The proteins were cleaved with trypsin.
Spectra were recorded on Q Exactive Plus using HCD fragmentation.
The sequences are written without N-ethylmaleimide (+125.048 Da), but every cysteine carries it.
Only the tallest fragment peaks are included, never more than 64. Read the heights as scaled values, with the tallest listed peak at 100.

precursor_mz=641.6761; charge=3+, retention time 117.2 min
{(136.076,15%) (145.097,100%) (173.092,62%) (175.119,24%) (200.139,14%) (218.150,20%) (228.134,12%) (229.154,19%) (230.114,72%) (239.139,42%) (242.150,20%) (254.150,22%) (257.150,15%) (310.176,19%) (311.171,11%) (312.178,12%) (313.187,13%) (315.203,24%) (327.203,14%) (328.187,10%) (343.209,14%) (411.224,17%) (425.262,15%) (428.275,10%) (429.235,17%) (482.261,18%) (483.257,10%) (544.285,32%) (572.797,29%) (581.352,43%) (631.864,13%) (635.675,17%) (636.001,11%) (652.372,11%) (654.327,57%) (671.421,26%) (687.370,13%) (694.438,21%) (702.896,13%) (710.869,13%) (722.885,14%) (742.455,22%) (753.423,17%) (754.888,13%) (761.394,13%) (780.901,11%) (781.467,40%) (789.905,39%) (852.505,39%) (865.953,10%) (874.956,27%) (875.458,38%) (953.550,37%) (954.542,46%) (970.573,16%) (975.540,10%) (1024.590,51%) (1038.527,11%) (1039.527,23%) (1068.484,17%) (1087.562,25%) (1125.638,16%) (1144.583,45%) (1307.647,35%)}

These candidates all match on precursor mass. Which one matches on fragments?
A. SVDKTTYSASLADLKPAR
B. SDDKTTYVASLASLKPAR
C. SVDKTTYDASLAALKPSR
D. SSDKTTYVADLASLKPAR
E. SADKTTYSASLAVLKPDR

The answer is SSDKTTYVADLASLKPAR, option D. In terms of matched b and y ions, the counts are 4 for A, 7 for B, 6 for C, 11 for D and 2 for E.

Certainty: 0.99
Assignments:
- 136.08: imm Y
- 175.12: y1+
- 343.21: y3+
- 428.28: y8++
- 635.68: precursor-H2O+++
- 636.00: precursor-NH3+++
- 652.37: y12++
- 671.42: y6+
- 702.90: y13++
- 742.46: y7+
- 753.42: y14++
- 865.95: b17-H2O++
- 874.96: b17++
- 875.46: b17++ isotope
- 953.55: y9-NH3+
- 970.57: y9+
- 1068.48: b10+